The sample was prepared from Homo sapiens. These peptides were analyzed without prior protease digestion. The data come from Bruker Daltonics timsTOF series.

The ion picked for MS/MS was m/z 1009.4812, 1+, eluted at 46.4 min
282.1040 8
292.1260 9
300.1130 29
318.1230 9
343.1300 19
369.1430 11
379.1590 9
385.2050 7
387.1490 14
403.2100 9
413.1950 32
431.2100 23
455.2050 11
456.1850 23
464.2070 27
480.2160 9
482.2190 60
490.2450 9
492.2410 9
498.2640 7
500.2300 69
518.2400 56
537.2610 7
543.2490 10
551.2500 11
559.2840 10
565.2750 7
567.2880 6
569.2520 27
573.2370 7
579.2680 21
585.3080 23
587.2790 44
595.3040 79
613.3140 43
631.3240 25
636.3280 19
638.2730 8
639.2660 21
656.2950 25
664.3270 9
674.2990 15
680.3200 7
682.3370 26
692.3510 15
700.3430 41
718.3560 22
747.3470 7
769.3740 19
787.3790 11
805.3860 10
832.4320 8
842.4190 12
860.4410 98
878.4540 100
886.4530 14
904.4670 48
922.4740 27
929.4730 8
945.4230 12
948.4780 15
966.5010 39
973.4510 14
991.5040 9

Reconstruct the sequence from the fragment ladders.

The neutral mass is 1008.474 Da for the 1+ precursor at m/z 1009.4812.

Beginning at water plus a proton (19.018), read the y ions from the C-terminus:
y2 292.1260: +273.1082 = a gap (could be S + W, in either order)
y3 379.1590: +87.0330 = S
y4 492.2410: +113.0820 = L/I
y5 579.2680: +87.0270 = S
y6 692.3510: +113.0830 = L/I
Difference between MH+ and the last y ion: 317.13 = a gap (could be M + W, in either order)

Reading from the N-terminal end, the b series starts at a proton (1.007):
b? 318.1230: +317.1157 = a gap (could be M + W, in either order)
b? 431.2100: +113.0870 = L/I
b? 518.2400: +87.0300 = S
b? 631.3240: +113.0840 = L/I
b? 718.3560: +87.0320 = S
b? 805.3860: +87.0300 = S
Difference between MH+ less water and the last b ion: 186.08 = W

Sequence with mass gaps: [317.1157 Da]LSLSSW. Leu and Ile weigh the same, so both are written L.

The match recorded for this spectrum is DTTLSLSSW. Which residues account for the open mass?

DTT weighs 317.122, for the gap of 317.1157.
Total: 1008.476 Da calculated, 1008.474 Da from the precursor.

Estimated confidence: 99%
Identified fragments:
292.1260,y2
318.1230,b3
379.1590,y3
403.2100,a4
413.1950,b4-H2O
431.2100,b4
490.2450,a5
492.2410,y4
500.2300,b5-H2O
518.2400,b5
579.2680,y5
613.3140,b6-H2O
631.3240,b6
692.3510,y6
700.3430,b7-H2O
718.3560,b7
787.3790,b8-H2O
805.3860,b8